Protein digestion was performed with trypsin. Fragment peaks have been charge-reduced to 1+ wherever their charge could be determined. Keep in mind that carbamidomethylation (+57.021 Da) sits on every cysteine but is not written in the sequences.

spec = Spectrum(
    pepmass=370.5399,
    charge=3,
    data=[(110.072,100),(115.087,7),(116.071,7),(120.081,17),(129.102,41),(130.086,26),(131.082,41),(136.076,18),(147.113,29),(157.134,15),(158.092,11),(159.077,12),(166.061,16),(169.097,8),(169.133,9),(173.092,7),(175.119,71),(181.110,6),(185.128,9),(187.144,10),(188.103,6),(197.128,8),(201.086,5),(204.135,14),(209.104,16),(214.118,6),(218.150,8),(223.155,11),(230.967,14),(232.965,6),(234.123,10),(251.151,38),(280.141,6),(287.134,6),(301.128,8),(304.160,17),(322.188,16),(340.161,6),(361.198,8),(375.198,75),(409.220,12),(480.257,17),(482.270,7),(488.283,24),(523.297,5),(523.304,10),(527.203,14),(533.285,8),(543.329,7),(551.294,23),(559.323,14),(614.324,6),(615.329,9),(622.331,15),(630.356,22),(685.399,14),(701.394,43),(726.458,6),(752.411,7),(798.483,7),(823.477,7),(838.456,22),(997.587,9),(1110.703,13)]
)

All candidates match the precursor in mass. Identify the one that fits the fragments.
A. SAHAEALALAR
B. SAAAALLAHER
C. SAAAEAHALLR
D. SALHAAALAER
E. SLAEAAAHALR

(D)
The b and y ion matches total 2 for A, 3 for B, 2 for C, 14 for D and 3 for E.

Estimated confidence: confident
Identified fragments:
110.072	imm(H)
131.082	a2
157.134	int. AL-CO
158.092	y1-NH3
159.077	b2
173.092	int. AE-CO
175.119	y1
181.110	int. HA-CO
185.128	int. AL
188.103	y3(2+)
201.086	int. AE
209.104	int. HA
214.118	int. AAA
223.155	int. LH-CO
251.151	int. LH
280.141	int. HAA
287.134	y2-NH3
304.160	y2
322.188	int. ALH
375.198	y3
409.220	b4
480.257	b5
488.283	y4
523.297	a6
533.285	b6-H2O
551.294	b6
559.323	y5
622.331	b7
630.356	y6
701.394	y7
838.456	y8